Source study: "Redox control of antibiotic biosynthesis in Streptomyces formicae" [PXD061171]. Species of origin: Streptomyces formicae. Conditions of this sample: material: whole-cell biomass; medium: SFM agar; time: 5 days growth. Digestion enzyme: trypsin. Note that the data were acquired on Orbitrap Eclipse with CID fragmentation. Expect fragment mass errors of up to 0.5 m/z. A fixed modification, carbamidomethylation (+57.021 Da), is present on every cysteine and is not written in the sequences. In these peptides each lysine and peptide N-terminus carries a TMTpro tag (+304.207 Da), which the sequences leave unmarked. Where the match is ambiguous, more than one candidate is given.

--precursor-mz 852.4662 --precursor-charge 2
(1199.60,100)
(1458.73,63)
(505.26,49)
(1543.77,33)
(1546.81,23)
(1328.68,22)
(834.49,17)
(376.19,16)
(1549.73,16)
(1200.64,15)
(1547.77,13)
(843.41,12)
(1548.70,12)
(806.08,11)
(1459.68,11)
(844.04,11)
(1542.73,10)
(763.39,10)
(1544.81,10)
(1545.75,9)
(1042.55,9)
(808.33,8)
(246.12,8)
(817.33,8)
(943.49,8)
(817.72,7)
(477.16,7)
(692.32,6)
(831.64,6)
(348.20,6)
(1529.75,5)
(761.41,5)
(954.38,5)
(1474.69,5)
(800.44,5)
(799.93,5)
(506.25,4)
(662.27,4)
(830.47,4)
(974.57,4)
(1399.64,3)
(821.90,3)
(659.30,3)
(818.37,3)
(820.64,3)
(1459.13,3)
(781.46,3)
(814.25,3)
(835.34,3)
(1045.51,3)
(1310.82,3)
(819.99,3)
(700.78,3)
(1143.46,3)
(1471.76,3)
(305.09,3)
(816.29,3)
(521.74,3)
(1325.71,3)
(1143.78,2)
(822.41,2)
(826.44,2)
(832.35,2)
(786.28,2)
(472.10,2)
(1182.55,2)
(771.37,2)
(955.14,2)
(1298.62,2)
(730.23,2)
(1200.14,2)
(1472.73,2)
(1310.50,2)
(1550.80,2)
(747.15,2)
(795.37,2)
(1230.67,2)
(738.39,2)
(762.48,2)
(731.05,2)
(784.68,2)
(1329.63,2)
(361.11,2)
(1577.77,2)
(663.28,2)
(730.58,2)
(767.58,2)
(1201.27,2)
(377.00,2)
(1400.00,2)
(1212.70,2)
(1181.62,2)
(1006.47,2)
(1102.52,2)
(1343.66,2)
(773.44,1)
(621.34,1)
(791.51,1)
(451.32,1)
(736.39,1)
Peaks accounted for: y(2) (246.12), y(3) (361.11), y(6) (662.27), y(7) (761.41), y(9) (974.57), y(10) (1045.51), y(12) (1199.60), y(13) (1328.68), b(1) (376.19), b(2) (505.26), b(4) (659.30), b(5) (730.23), b(7) (943.49), b(8) (1042.55), b(9) (1143.46), b(10) (1230.67), b(12) (1458.73), b(13) (1529.75), y(12)-NH3 (1182.55), b(6)-H2O (826.44), b(11)-H2O (1325.71), a(1) (348.20), b(1) iso1 (377.00), b(2) iso1 (506.25), y(6) iso1 (663.28), y(7) iso1 (762.48), y(13) iso1 (1329.63)
First choice: AEPGANVVTSIDAR, confident, 99%
Chemical formula: C66[13C]7H123N19[15N]2O25 | Theoretical neutral mass: 1702.9175 Da | Cleavages seen: 11 of 13 | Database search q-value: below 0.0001 | Stretches of unproven order: P3-G4, N6-V7